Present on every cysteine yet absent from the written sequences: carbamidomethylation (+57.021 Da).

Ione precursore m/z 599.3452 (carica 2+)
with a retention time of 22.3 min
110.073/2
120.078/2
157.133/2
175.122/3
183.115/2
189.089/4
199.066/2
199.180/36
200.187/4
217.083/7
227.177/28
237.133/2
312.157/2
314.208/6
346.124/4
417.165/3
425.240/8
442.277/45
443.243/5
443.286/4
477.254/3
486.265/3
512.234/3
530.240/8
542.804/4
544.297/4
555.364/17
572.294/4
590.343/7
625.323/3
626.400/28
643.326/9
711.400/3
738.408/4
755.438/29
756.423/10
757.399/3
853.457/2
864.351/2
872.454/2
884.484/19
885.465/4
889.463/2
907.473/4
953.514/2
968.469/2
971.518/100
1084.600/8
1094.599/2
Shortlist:
1. LLSEEALPGIR, probability 99%
Molecular formula: C53H92N14O17; Theoretical neutral mass: 1196.6765 Da; Mass error: -0.5 ppm
Fragment ions: y9 = 971.518 | y4 = 442.277 | a2 = 199.180 | y7 = 755.438 | y6 = 626.400 | b2 = 227.177 | y8 = 884.484 | y5 = 555.364 | b7 = 756.423 | b6 = 643.326 | b4-18 = 425.240 | y10 = 1084.600 | p-18(2+) = 590.343 | internal SE = 217.083 | b3 = 314.208 | b4 = 443.243 | internal SE-28 = 189.089 | b7-18 = 738.408 | b5 = 572.294 | internal SEE = 346.124 | y10(2+) = 542.804 | a5 = 544.297 | y9(2+) = 486.265 | internal SEEA = 417.165 | b6-18 = 625.323 | y1 = 175.122 | y9-18(2+) = 477.254 | b8 = 853.457 | y9-18 = 953.514

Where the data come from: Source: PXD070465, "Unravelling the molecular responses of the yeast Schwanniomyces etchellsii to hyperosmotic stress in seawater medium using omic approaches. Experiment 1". Conditions of this sample: organism: Schwanniomyces etchellsii; strain: CECT 11406; material: yeast cells. The enzyme used for digestion was trypsin. Measurements were performed with TripleTOF 6600+ as the instrument.